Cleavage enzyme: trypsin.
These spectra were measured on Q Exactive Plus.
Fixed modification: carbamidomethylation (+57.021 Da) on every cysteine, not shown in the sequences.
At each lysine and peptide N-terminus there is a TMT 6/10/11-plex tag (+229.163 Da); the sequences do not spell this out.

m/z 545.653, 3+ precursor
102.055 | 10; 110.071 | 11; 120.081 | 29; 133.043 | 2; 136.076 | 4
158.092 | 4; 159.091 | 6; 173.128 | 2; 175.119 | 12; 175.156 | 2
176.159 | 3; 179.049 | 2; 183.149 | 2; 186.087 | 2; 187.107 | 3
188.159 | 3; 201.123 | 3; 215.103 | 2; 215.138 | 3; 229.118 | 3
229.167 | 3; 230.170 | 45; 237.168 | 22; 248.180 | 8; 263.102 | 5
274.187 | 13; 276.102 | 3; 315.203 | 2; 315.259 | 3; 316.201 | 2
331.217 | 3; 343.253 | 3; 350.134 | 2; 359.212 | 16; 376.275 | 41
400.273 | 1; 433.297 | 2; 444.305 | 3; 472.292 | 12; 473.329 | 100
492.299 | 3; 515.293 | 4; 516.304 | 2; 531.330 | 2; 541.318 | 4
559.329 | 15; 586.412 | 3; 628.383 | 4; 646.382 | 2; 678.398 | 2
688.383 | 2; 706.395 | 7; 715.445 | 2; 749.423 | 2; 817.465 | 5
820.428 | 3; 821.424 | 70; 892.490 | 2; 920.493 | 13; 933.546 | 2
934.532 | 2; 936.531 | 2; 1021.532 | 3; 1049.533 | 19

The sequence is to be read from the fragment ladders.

Charge 3+ and m/z 545.653 put the neutral mass of the precursor at 1633.937 Da.

y series | from C-terminus | start H2O + H+ (19.018):
y1 376.275: +357.257 = K(+229.16)
y2 473.329: +97.054 = P
y3 586.412: +113.083 = L/I
Last y ion to MH+: 1048.53 = a gap that this step does not resolve

b ions, from the N-terminus, starting at a proton (1.007):
b1 359.212: +358.205 = E with the terminal +229.16
b2 472.292: +113.080 = L/I
b3 559.329: +87.037 = S
b4 706.395: +147.066 = F
b5 821.424: +115.029 = D
b6 920.493: +99.069 = V
b7 1049.533: +129.040 = E
Gap from the last b ion to MH+ - H2O: 567.40 = a gap that this step does not resolve

With a calculated mass of 1633.933 Da, EISFDVEIPK is the matched peptide. The masses do not tell L from I, so that choice is not read from the ladders.

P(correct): 0.99
Identified fragments: 376.28 y1+; 473.33 y2+; 237.17 y2++; 586.41 y3+; 359.21 b1+; 472.29 b2+; 559.33 b3+; 706.40 b4+; 821.42 b5+; 920.49 b6+; 1049.53 b7+; 541.32 b3-H2O+; 688.38 b4-H2O+; 331.22 a1+; 444.31 a2+; 531.33 a3+; 678.40 a4+; 173.13 internal IS-CO; 187.11 internal DV-CO; 201.12 internal IS; 215.10 internal DV; 229.12 internal VE; 263.10 internal FD; 350.13 internal SFD; 102.06 Imm-E; 120.08 Imm-F; 230.17 whole tag